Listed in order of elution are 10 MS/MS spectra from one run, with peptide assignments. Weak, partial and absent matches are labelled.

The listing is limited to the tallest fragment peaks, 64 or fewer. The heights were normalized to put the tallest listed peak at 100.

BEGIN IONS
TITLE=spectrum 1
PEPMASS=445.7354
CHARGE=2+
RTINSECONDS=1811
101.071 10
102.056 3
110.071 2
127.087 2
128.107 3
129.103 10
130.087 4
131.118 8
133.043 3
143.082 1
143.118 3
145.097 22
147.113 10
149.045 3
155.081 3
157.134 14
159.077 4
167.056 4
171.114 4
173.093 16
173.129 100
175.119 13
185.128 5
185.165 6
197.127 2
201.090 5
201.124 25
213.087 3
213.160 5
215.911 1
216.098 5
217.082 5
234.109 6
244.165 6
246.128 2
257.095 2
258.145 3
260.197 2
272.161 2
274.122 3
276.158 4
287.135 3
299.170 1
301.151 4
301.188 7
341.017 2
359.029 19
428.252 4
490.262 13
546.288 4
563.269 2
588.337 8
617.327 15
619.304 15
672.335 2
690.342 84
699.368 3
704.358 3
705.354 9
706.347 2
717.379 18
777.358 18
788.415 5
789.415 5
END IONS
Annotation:
147.113 y1
244.165 y2
301.188 y3
588.337 y6
717.379 y7
788.415 y8
173.093 b2
129.103 y1-H2O
130.087 y1-NH3
699.368 y7-H2O
155.081 b2-H2O
145.097 a2
102.056 immonium E
789.415 y8 isotope
Interpretation: TAESSLGPK isolated at M+1 99%
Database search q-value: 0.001
Taxon: Gallus gallus

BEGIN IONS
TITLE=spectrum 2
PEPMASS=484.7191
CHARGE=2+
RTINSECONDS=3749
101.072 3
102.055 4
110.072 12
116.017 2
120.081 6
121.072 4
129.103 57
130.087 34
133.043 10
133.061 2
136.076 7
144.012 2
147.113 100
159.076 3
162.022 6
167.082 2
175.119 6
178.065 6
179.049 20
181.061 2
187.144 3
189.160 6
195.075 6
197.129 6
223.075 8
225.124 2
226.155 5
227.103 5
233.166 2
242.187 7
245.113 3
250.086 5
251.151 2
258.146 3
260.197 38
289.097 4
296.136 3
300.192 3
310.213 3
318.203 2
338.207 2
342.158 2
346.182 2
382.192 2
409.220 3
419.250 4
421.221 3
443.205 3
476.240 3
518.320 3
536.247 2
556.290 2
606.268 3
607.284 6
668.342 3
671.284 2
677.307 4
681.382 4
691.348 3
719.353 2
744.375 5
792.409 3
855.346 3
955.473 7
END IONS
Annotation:
179.049 y1
250.086 y2
855.346 y7
409.220 b4
556.290 b5
719.353 b6
197.129 b2-H2O
187.144 a2
110.072 immonium H
120.081 immonium F
133.043 immonium C(cam)
136.076 immonium Y
Interpretation: ITGHFYAC(cam) 85%
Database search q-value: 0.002

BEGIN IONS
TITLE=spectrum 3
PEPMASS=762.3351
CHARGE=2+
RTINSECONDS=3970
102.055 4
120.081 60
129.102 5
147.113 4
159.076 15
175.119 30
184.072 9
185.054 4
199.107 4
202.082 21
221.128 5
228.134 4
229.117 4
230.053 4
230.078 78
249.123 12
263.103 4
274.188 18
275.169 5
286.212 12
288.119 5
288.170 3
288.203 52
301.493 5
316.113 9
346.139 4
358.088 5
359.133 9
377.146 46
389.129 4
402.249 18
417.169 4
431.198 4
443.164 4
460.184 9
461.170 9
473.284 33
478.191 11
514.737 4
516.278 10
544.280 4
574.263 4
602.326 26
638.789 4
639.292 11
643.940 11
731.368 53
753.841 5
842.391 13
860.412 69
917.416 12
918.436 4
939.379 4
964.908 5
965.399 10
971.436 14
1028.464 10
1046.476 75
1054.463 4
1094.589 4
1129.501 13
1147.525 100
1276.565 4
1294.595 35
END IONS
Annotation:
175.119 y1
274.188 y2
402.249 y3
473.284 y4
602.326 y5
731.368 y6
860.412 y7
1046.476 y8
1147.525 y9
574.263 y9++
1294.595 y10
230.078 b2
377.146 b3
478.191 b4
1028.464 y8-H2O
514.737 y8-H2O++
638.789 y10-H2O++
639.292 y10-NH3++
359.133 b3-H2O
460.184 b4-H2O
461.170 b4-NH3
202.082 a2
221.128 internal-FT-CO
228.134 internal-QV
249.123 internal-FT
263.103 internal-DF
288.119 internal-TE(cam)
316.113 internal-E(cam)E
102.055 immonium E
120.081 immonium F
Interpretation: NDFTE(cam)EEEAQVR 75%

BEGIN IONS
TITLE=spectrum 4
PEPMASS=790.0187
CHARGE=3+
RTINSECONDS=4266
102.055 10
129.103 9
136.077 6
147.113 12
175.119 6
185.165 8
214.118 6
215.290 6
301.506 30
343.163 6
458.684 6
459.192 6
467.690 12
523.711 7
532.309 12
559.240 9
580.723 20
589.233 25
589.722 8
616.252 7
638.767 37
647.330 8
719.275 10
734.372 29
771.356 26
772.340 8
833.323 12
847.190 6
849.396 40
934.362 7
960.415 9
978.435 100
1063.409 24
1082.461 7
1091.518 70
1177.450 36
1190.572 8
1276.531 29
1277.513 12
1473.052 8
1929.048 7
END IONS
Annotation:
147.113 y1
532.309 y5
647.330 y6
734.372 y7
849.396 y8
978.435 y9
1091.518 y10
1190.572 y11
559.240 b5
719.275 b6
833.323 b7
934.362 b8
467.690 b8++
1063.409 b9
1177.450 b10
589.233 b10++
1276.531 b11
638.767 b11++
129.103 y1-H2O
960.415 y9-H2O
458.684 b8-H2O++
580.723 b10-NH3++
214.118 internal-NV
343.163 internal-ENV
102.055 immonium E
Interpretation: RDGETC(cam)NTENVIEDSDSGQIK isolated at M+1 99%
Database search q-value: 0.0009
Taxon: Gallus gallus

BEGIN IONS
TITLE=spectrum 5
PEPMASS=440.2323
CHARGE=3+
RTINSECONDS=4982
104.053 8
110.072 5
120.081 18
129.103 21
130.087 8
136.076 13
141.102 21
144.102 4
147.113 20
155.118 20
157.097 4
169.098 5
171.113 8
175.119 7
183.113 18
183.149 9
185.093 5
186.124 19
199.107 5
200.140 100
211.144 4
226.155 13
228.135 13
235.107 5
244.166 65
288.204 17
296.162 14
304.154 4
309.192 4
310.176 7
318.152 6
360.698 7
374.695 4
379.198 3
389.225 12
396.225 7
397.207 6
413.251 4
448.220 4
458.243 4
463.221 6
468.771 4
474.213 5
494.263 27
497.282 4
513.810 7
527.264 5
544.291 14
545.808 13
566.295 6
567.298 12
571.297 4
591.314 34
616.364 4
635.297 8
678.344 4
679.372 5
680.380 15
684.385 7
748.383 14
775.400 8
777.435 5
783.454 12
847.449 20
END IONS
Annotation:
147.113 y1
310.176 y2
397.207 y3
199.107 y3++
494.263 y4
591.314 y5
296.162 y5++
678.344 y6
775.400 y7
228.135 b2
413.251 b3
544.291 b4
129.103 y1-H2O
130.087 y1-NH3
379.198 y3-H2O
396.225 b3-NH3
527.264 b4-NH3
200.140 a2
104.053 immonium M
136.076 immonium Y
Interpretation: NIK(cam)MPSPPSYK 70%

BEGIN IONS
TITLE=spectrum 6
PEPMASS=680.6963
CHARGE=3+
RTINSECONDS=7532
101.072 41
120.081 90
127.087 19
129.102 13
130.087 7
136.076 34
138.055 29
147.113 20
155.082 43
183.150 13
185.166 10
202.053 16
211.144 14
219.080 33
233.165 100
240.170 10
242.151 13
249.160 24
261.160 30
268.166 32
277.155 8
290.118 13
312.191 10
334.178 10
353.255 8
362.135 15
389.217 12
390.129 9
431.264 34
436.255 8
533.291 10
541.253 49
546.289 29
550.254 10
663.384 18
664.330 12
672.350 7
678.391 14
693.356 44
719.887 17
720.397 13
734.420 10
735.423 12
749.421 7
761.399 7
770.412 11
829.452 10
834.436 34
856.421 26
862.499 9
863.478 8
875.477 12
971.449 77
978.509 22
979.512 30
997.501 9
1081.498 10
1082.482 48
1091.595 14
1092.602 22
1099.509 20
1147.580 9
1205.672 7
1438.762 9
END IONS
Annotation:
147.113 y1
678.391 y6
749.421 y7
862.499 y8
1438.762 y13
719.887 y13++
770.412 y14++
875.477 y16++
219.080 b2
290.118 b3
129.102 y1-H2O
130.087 y1-NH3
761.399 y14-H2O++
155.082 b2-CH4SO
436.255 b5-CH4SO
672.350 b13-H2O++
136.076 immonium Y
Interpretation: AM(ox)APLTPENVHLAPGLYTK isolated at M+1 90%
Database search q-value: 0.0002
Taxon: Gallus gallus

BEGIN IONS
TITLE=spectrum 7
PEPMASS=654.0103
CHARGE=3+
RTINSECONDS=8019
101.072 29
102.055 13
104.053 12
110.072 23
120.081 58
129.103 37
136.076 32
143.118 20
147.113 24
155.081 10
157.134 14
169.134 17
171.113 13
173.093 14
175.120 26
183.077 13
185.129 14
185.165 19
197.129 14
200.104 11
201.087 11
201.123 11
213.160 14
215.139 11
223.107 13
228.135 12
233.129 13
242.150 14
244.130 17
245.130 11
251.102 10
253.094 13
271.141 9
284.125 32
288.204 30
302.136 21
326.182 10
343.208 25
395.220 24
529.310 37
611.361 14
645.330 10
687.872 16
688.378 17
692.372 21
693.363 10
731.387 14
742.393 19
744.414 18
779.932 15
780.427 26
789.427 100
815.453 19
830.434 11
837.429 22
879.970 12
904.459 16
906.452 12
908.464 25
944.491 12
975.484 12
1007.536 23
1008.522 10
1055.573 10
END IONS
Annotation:
175.120 y1
288.204 y2
693.363 y5
687.872 y10++
744.414 y11++
779.932 y12++
815.453 y13++
879.970 y14++
201.087 b2
789.427 y6-NH3
183.077 b2-H2O
102.055 a1
173.093 a2
302.136 a3
101.072 immonium Q
110.072 immonium H
120.081 immonium F
688.378 y10++ isotope
780.427 y12++ isotope
Interpretation: EAEAAIFHRQLFEELR isolated at M+1 99%
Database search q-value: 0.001
Taxon: Gallus gallus

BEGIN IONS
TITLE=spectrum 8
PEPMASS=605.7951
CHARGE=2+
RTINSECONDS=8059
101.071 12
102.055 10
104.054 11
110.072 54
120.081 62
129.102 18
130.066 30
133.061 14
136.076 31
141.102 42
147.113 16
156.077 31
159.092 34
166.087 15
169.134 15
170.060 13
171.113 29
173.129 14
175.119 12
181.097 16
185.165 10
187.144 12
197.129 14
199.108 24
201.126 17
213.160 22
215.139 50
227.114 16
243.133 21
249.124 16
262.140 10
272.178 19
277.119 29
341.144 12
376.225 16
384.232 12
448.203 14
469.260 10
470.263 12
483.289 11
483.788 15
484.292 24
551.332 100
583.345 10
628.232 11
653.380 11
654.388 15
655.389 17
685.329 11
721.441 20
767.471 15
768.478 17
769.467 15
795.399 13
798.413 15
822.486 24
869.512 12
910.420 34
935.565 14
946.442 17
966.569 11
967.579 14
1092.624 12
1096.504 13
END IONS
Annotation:
147.113 y1
262.140 y2
448.203 y4
795.399 y7
910.420 y8
1096.504 y9
129.102 y1-H2O
272.178 a2
120.081 immonium F
159.092 immonium W
Interpretation: IWDSLFADDK isolated at M+1 90%
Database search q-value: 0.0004
Taxon: Gallus gallus

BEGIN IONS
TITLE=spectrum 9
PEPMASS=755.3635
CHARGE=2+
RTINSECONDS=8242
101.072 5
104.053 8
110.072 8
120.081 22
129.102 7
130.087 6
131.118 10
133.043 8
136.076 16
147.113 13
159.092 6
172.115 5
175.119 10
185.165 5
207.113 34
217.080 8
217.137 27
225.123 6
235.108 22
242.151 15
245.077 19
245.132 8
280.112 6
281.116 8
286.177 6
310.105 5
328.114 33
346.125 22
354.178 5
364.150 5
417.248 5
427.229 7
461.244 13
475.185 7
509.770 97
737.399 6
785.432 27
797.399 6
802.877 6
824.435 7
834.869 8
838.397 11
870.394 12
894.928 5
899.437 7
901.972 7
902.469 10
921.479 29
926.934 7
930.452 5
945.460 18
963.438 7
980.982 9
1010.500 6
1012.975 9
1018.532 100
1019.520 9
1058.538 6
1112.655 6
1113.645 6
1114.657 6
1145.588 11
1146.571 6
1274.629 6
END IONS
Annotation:
147.113 y1
785.432 y6
945.460 y7
1058.538 y8
1145.588 y9
1274.629 y10
235.108 b2
364.150 b3
129.102 y1-H2O
130.087 y1-NH3
207.113 a2
354.178 internal-PQQ
101.072 immonium Q
120.081 immonium F
133.043 immonium C(cam)
159.092 immonium W
Interpretation: SFESLC(cam)PQQWVK isolated at M+1 99%
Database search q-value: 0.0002
Taxon: Gallus gallus

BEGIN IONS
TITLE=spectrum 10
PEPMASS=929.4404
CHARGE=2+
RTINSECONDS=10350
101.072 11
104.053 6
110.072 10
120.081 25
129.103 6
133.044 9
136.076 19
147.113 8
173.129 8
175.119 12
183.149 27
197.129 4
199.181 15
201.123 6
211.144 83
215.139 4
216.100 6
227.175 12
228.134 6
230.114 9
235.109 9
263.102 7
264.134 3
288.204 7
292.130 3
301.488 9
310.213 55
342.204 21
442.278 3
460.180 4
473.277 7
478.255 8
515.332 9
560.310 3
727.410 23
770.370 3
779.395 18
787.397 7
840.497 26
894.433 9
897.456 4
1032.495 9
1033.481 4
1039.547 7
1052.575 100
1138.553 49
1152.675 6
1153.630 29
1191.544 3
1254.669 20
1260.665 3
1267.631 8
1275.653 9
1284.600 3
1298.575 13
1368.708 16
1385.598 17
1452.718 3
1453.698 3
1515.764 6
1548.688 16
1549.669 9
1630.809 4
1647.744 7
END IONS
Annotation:
147.113 y1
478.255 y4
779.395 y7
894.433 y8
1138.553 y10
1298.575 y11
1385.598 y12
1548.688 y13
1647.744 y14
211.144 b2
310.213 b3
473.277 b4
560.310 b5
129.103 y1-H2O
183.149 a2
197.129 internal-IT-H2O
215.139 internal-IT
235.109 internal-FD-CO
263.102 internal-FD
104.053 immonium M
120.081 immonium F
133.044 immonium C(cam)
136.076 immonium Y
Interpretation: (+26)-IAVYSC(cam)PFDGMITETK 85%
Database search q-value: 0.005

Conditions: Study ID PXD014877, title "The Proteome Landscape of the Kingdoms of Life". Sample details: organism: Gallus gallus; fraction: high-pH fraction 7. Protein digestion was performed with trypsin. Fragmentation by HCD; spectra measured on Q Exactive.